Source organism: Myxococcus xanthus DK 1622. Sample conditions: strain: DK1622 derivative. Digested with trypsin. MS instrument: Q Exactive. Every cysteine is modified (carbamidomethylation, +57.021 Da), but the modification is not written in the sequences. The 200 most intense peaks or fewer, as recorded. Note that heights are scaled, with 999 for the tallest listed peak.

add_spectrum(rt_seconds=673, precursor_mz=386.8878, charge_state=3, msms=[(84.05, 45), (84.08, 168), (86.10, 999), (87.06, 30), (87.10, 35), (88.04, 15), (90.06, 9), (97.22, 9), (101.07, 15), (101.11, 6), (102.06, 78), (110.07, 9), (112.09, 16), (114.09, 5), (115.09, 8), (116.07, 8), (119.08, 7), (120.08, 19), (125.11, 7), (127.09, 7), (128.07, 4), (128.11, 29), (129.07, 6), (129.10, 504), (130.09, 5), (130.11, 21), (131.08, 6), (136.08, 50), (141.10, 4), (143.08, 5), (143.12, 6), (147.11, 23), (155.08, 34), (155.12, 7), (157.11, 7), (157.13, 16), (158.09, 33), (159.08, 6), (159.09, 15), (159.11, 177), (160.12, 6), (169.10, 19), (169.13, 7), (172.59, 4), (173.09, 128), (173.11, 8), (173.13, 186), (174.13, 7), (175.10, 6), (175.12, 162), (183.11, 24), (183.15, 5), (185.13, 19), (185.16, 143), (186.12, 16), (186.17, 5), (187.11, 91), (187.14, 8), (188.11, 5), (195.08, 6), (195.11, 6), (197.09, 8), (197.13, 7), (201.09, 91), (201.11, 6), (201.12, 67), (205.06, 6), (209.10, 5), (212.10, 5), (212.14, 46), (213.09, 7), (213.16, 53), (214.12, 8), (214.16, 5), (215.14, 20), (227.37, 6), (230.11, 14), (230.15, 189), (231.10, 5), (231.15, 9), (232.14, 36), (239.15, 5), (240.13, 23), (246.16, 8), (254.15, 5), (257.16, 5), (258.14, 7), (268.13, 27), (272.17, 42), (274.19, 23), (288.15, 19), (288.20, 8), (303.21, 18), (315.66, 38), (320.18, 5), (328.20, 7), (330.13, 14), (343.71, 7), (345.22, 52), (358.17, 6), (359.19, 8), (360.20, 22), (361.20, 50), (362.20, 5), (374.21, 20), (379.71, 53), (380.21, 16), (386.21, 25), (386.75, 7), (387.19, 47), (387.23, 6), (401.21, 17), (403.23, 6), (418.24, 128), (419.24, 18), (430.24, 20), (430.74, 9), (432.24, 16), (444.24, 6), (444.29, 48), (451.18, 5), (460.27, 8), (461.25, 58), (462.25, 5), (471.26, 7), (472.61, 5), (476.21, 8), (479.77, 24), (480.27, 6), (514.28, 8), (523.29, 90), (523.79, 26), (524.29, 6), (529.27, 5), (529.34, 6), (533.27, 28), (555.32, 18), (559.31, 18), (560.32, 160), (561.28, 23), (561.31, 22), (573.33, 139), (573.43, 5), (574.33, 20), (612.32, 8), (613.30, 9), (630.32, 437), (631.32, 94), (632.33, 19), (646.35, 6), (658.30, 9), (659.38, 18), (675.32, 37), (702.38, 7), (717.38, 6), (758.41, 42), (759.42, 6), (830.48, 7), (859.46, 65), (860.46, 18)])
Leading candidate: ISVTKPDGSVR
Reliability: almost certain, 99%
PTMs: none | Calculated mass: 1157.6404 Da | Intensity explained: 57% | Bonds covered: 9 of 10 | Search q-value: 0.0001 | Source protein: Lipoprotein (MXAN_2270, Q1DA32) | Position in protein: 553-563 | Organism: Myxococcus xanthus | Order not fixed by the main ion series: G8-S9
Annotation:
y1	175.12
y2	274.19
y4	418.24
y5	533.27
y6	630.32
y6++	315.66
y7	758.41
y7++	379.71
y8	859.46
y8++	430.24
y9++	479.77
y10++	523.29
b2	201.12
b5	529.34
y1-H2O	157.11
y1-NH3	158.09
y2-NH3	257.16
y4-NH3	401.21
y4-NH3++	201.11
y6-H2O	612.32
y6-NH3	613.30
y9-NH3++	471.26
y10-H2O++	514.28
b2-H2O	183.11
a2	173.13
SV-CO internal	159.11
SV-H2O internal	169.10
SV internal	187.11
TK-H2O internal	212.14
PD internal	213.09
TK internal	230.15
SVT internal	288.15
imm. K-NH3	84.08
imm. L/I	86.10
imm. D	88.04
imm. K	101.11
imm. R-NH3	112.09
imm. L/I isotope	87.10
SV-CO internal isotope	160.12
a2 isotope	174.13
SV internal isotope	188.11
TK internal isotope	231.15
y7++ isotope	380.21
y4 isotope	419.24
y8++ isotope	430.74
y9++ isotope	480.27
y10++ isotope	523.79
y10++ 2nd isotope	524.29
y6 isotope	631.32
y6 2nd isotope	632.33
y7 isotope	759.42
y8 isotope	860.46
Looks chimeric with: LVVTANR (2+, m/z 386.74): b2 213.16, y3 360.20, y4 461.25, y5 560.32, y6 659.38